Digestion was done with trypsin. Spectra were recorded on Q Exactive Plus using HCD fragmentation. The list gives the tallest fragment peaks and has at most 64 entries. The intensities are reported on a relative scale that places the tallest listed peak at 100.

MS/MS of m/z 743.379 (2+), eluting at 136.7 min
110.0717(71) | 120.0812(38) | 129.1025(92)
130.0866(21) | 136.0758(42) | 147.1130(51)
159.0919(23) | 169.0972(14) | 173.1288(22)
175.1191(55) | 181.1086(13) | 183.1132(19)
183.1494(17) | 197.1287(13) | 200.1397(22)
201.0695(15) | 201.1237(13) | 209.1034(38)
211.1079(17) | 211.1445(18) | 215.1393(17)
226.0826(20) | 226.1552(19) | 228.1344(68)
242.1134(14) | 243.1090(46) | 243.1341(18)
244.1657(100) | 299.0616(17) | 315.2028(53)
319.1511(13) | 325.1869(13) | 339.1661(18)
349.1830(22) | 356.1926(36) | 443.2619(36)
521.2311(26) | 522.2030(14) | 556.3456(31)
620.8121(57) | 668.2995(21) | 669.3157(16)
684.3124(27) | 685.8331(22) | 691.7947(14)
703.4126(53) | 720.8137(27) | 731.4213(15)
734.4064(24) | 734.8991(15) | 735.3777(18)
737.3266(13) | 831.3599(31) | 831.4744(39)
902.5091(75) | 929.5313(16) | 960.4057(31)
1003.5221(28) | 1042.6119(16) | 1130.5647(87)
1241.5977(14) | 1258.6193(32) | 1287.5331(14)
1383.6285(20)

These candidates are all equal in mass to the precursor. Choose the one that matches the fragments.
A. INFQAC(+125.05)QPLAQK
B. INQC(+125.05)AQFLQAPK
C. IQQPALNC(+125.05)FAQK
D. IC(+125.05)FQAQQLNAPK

The peptide is INQC(+125.05)AQFLQAPK (B).

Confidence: 99%
Ion assignments:
120.0812,imm. F
129.1025,y1-18
130.0866,y1-17
147.1130,y1
169.0972,internal AP
200.1397,a2
211.1079,b2-17
226.1552,y2-18
228.1344,b2
243.1090,internal NQ
244.1657,y2
315.2028,y3
339.1661,b3-17
356.1926,b3
443.2619,y4
556.3456,y5
703.4126,y6
831.4744,y7
902.5091,y8
1130.5647,y9
1241.5977,y10-17
1258.6193,y10